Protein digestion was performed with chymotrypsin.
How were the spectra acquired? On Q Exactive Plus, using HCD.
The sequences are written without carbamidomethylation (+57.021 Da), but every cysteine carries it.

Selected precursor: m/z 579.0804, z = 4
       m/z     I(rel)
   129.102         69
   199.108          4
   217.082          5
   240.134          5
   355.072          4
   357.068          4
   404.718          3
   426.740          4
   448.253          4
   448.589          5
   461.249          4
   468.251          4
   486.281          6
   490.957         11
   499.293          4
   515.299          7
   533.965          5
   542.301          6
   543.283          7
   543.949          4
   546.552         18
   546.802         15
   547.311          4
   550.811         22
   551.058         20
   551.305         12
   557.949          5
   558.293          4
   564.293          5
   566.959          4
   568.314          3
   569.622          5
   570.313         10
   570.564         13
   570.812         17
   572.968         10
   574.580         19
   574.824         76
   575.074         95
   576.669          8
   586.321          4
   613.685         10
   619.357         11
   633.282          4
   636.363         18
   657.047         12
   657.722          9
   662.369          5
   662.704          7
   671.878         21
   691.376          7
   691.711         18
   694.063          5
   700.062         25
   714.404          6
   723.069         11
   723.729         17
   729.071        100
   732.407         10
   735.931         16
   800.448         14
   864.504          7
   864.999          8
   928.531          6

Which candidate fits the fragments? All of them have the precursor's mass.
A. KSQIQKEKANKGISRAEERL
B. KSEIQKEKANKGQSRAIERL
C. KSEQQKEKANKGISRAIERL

The answer is B, KSEIQKEKANKGQSRAIERL.

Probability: 99%
Labelled peaks: 729.071 -> y19(3+) | 575.074 -> parent-17(4+) M+1 | 574.824 -> parent-17(4+) | 700.062 -> y18(3+) | 671.878 -> y12(2+) | 574.580 -> parent-18(4+) | 636.363 -> y11(2+) | 735.931 -> y13(2+) | 800.448 -> y14(2+) | 657.047 -> y17(3+) | 490.957 -> y13(3+) | 619.357 -> y16(3+) | 570.313 -> b10-17(2+) | 864.999 -> y15(2+) M+1 | 576.669 -> y15(3+) | 515.299 -> y9(2+) | 864.504 -> y15(2+) | 928.531 -> y16(2+) | 714.404 -> b6 | 486.281 -> b8(2+) | 217.082 -> internal SE | 533.965 -> y14(3+) | 662.369 -> b12-18(2+) | 448.589 -> y12(3+) M+1 | 448.253 -> y12(3+) | 199.108 -> b2-17 | 586.321 -> b5 | 568.314 -> b5-18